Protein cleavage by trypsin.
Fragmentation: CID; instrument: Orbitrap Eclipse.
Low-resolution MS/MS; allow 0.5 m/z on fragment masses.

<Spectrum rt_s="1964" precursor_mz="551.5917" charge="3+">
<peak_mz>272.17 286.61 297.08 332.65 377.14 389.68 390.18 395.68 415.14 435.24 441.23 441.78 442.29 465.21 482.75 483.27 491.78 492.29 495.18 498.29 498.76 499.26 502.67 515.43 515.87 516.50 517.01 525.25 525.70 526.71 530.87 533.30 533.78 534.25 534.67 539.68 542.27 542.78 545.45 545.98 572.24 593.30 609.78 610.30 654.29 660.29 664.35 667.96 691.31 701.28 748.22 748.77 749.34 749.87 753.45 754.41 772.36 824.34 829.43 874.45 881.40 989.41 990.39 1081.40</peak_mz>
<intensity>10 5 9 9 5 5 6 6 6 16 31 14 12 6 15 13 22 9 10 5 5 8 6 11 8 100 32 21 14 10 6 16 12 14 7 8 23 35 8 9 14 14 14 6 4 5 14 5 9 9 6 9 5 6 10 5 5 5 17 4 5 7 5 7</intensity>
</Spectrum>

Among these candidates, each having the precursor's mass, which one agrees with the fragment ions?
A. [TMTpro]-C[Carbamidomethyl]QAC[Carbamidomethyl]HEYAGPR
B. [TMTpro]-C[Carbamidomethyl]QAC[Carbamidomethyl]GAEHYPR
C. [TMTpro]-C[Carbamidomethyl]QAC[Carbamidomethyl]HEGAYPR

Best fit: B
Count of matched b and y ions: 12 for A, 19 for B and 14 for C.

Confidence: very strong
Marked peaks:
  272.17 y2
  286.61 y4++
  415.14 y7++
  435.24 y3
  441.23 b5++
  465.21 b1
  495.18 y8++
  530.87 y9++
  545.98 precursor-H2O+++
  572.24 y4
  593.30 b2
  609.78 b8++
  664.35 b3
  691.31 b9++
  701.28 y5
  772.36 y6
  824.34 b4
  829.43 y7
  881.40 b5
  989.41 y8
  990.39 y8 iso1
  1081.40 b7